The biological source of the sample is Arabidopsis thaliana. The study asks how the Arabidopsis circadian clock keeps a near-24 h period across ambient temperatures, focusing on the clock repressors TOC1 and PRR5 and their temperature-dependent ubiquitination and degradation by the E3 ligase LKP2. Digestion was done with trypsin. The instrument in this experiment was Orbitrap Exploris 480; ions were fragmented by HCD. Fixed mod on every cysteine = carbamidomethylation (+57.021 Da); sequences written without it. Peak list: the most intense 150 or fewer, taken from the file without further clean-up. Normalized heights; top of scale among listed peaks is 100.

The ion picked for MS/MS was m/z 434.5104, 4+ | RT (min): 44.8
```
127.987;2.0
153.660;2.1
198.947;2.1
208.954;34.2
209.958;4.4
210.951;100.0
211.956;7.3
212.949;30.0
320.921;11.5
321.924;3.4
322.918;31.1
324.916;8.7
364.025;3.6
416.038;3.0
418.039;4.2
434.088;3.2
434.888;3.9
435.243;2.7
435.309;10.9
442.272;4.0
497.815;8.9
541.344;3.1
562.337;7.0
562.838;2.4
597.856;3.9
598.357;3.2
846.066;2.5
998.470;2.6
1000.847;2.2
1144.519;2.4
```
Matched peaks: b4 = 442.272 | y9++ = 497.815 | b5 = 541.344 | y10++ = 562.337 | y10++ iso1 = 562.838 | b11++ = 597.856 | b11++ iso1 = 598.357
Top candidate: KAIEVAETVRPVPGLR (0.90)
Modifications: none; Calculated monoisotopic mass: 1734.0152 Da; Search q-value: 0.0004